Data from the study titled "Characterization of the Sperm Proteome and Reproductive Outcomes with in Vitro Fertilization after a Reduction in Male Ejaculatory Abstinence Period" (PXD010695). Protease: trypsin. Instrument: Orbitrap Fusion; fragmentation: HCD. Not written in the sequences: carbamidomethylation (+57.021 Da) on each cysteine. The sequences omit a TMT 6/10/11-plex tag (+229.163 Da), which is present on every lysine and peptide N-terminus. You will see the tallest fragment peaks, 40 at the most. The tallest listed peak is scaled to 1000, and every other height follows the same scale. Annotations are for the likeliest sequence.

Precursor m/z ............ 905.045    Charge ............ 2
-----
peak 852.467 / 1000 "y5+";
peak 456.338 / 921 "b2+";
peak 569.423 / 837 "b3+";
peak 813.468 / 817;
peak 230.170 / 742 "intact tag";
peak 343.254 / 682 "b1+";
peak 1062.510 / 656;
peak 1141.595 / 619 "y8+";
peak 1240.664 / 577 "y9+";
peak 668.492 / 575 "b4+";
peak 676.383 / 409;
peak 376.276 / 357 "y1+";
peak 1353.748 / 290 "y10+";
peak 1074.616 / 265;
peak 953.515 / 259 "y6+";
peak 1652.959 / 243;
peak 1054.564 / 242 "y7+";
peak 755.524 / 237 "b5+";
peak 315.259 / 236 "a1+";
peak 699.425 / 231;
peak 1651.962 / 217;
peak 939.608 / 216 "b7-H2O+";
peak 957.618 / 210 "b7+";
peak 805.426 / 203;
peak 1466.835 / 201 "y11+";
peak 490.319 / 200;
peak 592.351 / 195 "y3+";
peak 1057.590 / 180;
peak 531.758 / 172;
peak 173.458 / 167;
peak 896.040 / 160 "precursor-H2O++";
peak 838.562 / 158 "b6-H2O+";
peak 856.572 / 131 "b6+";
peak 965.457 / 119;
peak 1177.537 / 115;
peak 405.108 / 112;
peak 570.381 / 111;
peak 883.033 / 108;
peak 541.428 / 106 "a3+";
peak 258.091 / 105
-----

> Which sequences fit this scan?
LLIVSTTPYSEK [0.99]

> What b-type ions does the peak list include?
b1, b2, b3, b4, b5, b6 and b7.